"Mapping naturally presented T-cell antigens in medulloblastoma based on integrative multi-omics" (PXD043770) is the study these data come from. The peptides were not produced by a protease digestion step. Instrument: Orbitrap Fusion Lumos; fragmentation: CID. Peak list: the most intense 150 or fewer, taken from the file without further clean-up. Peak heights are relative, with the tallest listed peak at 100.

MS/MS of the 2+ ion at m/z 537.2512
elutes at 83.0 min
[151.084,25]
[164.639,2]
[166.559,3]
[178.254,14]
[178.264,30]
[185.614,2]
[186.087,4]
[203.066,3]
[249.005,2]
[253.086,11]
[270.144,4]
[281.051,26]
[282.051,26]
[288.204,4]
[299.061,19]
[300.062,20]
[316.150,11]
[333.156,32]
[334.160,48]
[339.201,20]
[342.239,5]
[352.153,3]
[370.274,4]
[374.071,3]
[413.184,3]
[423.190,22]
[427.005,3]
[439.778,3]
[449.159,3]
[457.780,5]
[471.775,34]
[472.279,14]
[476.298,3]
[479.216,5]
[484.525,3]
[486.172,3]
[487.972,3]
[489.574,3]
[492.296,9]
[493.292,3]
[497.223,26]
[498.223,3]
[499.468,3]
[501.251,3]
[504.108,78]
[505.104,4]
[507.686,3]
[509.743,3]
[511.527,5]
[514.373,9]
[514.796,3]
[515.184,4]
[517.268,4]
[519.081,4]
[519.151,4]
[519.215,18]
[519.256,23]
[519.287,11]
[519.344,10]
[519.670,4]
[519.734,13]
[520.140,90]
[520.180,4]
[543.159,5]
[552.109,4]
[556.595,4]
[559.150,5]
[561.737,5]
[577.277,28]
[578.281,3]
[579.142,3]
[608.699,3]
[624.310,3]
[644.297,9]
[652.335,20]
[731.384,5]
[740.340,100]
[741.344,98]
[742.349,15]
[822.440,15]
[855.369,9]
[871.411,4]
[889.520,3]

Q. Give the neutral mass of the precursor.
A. A neutral mass of 1072.488 Da follows from (m/z − 1.00728) × 2.

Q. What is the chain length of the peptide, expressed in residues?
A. Residue count: 9.

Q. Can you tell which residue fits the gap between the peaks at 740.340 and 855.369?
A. The match is aspartate (D): gap 115.029, residue mass 115.027.

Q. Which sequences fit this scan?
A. GQFPFYDSI
Match confidence: 0.99
Alternatives: none

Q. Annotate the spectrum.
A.
  740.340 b6
  334.160 y3
  333.156 b3
  577.277 b5
  497.223 y4
  316.150 y3-H2O
  855.369 b7
  644.297 y5
  479.216 y4-H2O
  186.087 b2
  578.281 b5 M+1
  413.184 b4-NH3
  498.223 y4 M+1